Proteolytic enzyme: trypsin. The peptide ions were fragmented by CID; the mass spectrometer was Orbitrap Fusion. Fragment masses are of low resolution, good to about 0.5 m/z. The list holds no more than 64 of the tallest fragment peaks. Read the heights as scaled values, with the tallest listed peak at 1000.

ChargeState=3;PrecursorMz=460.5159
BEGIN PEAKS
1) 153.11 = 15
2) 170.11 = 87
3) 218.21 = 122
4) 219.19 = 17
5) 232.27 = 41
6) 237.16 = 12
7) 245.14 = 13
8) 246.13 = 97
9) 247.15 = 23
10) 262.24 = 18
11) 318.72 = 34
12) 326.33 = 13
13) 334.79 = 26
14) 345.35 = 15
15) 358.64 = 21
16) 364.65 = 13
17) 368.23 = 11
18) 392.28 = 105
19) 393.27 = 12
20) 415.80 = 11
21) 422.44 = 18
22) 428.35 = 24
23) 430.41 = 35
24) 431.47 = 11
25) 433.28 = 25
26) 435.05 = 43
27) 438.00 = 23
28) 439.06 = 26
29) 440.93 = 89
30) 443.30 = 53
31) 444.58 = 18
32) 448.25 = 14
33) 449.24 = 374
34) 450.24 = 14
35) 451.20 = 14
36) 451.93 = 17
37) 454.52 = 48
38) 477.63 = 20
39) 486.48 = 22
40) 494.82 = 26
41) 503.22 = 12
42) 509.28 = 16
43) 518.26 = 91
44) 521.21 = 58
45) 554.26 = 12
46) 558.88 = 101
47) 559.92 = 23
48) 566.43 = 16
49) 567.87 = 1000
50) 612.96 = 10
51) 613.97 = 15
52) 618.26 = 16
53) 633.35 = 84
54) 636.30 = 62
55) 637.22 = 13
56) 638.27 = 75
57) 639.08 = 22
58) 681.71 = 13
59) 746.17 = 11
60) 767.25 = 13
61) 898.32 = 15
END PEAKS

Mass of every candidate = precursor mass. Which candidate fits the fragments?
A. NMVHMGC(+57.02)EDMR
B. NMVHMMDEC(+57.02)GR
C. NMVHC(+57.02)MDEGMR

The answer is B. b and y ions matched to peaks: 11 for A, 16 for B and 10 for C.

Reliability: firm, 99%
What each peak is:
y9^2: 567.87
y7^2: 449.24
a2: 218.21
y3: 392.28
y9-H2O^2: 558.88
b2: 246.13
y8^2: 518.26
y7-H2O^2: 440.93
y10^2: 633.35
y5: 636.30
y4: 521.21
y2: 232.27
b7^2: 430.41
y5^2: 318.72
b8^2: 494.82
y5 isotope: 637.22
y3 isotope: 393.27